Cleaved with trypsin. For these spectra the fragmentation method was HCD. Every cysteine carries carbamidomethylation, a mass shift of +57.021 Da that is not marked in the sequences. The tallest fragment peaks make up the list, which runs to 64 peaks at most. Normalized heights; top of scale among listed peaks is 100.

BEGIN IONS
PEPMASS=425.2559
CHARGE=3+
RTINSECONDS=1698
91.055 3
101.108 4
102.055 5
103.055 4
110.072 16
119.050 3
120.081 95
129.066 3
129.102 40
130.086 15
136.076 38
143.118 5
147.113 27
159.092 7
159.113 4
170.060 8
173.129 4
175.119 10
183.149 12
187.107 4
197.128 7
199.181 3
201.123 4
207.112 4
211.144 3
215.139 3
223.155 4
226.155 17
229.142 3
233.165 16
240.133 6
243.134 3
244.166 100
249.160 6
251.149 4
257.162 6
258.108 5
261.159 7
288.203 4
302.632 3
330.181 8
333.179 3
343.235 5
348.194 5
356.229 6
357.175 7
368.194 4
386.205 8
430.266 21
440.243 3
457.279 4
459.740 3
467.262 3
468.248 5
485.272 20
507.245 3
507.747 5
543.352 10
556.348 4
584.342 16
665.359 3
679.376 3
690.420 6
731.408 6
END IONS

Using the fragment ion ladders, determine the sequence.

A neutral mass of 1272.746 Da follows from the precursor at m/z 425.2559 with charge 3+.

y ladder, read from the C-terminal end, beginning with water plus a proton (19.018):
y1 147.113: +128.095 = K
y2 244.166: +97.053 = P
y3 343.235: +99.069 = V
y4 430.266: +87.031 = S
y5 543.352: +113.086 = L/I
y6 690.420: +147.068 = F
Last y ion to MH+: 583.33 = a gap, left open

b ions read from the N-terminal end; the starting point is a proton (1.007):
b2 257.162: +256.155 = a gap (could be K + Q, in either order)
b3 386.205: +129.043 = E
b4 485.272: +99.067 = V
b5 584.342: +99.070 = V
b6 731.408: +147.066 = F

Result: <gap 256.155>EVVFLSVPK, incomplete where a mass is shown. I and L are not distinguished.

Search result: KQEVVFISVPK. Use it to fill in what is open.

Gap 256.155 -> KQ (256.154)
The whole peptide comes to 1272.744 Da, against 1272.746 measured.

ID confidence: 0.99
Annotation: 101.108 a1; 102.055 immonium E; 120.081 b2-H2O++; 129.102 y1-H2O; 130.086 y1-NH3; 147.113 y1; 159.113 internal-SV-CO; 173.129 internal-IS-CO; 187.107 internal-SV; 197.128 internal-VP; 201.123 internal-IS; 226.155 y2-H2O; 233.165 internal-FI-CO; 240.133 b2-NH3; 244.166 y2; 257.162 b2; 258.108 internal-QE; 261.159 internal-FI; 330.181 internal-FIS-H2O; 343.235 y3; 348.194 internal-FIS; 357.175 internal-QEV; 368.194 b3-H2O; 386.205 b3; 430.266 y4; 457.279 a4; 467.262 b4-H2O; 468.248 b4-NH3; 485.272 b4; 543.352 y5; 556.348 a5; 584.342 b5; 690.420 y6; 731.408 b6